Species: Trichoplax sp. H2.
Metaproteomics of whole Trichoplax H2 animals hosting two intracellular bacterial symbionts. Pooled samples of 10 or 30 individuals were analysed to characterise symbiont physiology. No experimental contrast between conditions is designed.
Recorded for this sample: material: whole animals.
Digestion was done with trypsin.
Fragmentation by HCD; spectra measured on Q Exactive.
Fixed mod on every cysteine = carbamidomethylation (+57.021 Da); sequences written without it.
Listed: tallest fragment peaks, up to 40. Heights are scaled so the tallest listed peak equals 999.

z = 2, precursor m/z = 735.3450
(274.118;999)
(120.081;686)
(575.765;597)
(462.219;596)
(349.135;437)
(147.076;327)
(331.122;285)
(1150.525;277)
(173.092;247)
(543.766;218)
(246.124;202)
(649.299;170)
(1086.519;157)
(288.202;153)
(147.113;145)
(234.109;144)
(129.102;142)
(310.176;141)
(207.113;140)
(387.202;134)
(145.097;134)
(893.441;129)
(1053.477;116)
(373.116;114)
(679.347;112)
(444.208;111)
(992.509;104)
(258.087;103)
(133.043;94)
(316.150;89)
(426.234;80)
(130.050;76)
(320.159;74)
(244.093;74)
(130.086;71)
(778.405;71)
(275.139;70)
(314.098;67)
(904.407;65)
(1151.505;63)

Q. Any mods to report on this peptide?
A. Yes, this peptide has oxidation on M11.

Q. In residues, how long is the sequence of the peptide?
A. Residues: 14.

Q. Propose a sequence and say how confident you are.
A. TAFPCDVATGM(+15.99)GVK
ID confidence: 0.99
Close rivals: none

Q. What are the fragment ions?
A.
Imm-F	120.08
y1-H2O	129.10
y1-NH3	130.09
Imm-C(cam)	133.04
a2	145.10
y1	147.11
b2	173.09
b3	320.16
internal PCD	373.12
y11-CH4SO²⁺	543.77
y11²⁺	575.77
y12²⁺	649.30
y7	679.35
y8	778.41
y9	893.44
y10	1053.48
y11-CH4SO	1086.52
y11	1150.53

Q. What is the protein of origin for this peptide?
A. SSD domain-containing protein (TRIADDRAFT_28666, B3S409, Trichoplax adhaerens), residues 161 to 174.

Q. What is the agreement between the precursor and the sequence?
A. theoretical_mz=735.3418; error=+4.4 ppm.

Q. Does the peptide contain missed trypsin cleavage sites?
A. Missed sites: 0.